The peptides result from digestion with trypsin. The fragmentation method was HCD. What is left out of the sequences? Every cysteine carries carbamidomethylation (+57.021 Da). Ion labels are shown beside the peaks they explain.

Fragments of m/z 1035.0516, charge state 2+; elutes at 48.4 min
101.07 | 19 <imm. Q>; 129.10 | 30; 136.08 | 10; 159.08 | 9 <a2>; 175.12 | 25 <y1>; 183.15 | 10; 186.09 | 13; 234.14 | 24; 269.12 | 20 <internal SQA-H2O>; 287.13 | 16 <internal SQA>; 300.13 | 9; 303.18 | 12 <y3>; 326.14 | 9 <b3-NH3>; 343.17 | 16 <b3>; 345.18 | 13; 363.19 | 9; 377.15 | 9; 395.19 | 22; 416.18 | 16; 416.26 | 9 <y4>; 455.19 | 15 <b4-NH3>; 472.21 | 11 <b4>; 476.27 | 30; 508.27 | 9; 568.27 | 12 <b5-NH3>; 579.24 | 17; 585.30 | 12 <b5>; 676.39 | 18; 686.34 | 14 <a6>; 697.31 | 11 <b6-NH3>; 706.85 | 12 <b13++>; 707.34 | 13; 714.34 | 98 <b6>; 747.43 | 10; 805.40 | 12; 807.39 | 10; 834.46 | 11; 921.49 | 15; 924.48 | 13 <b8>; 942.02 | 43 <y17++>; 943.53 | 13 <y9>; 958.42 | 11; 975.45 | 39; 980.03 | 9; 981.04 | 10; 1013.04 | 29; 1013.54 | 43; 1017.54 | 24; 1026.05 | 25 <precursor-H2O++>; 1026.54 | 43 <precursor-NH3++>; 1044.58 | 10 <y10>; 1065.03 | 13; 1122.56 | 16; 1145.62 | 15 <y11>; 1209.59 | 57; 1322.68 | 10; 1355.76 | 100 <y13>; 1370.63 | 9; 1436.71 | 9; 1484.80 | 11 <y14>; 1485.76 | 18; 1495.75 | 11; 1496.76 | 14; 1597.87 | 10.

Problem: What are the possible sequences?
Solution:
* GERELEPITTSQALQIAGR 0.99

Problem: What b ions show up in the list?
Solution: b3, b4, b5, b6, b8 and b13.

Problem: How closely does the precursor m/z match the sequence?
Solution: That is an error of -1.3 ppm, since the calculated m/z is 1035.0529.

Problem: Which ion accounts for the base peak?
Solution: That's y13 at m/z 1355.76, in other words the last 13 residues (PITTSQALQIAGR), charge 1+.